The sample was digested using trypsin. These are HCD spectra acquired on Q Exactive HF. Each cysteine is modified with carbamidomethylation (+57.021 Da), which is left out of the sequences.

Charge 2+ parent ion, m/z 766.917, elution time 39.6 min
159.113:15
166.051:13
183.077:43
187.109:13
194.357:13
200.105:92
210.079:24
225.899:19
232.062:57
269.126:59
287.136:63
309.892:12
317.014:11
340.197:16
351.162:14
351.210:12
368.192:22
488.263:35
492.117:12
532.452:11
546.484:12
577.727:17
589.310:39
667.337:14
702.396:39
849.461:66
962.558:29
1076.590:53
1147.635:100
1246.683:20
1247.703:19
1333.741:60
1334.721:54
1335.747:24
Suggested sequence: AQSVANLFLTHGFK (high, 99%)
PTMs: none
Monoisotopic mass: 1531.8147 Da
Intensity explained: 69%
Cleavages seen: 9 of 13
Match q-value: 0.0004
Precursor neutral mass: 1531.819 Da
Peaks accounted for: 488.263 y_4, 589.310 y_5, 702.396 y_6, 849.461 y_7, 962.558 y_8, 1076.590 y_9, 1147.635 y_10, 1246.683 y_11, 1333.741 y_12, 200.105 b_2, 287.136 b_3, 183.077 b_2-17, 269.126 b_3-18, 368.192 b_4-18, 667.337 b_7-17, 159.113 internal SV-28, 187.109 internal SV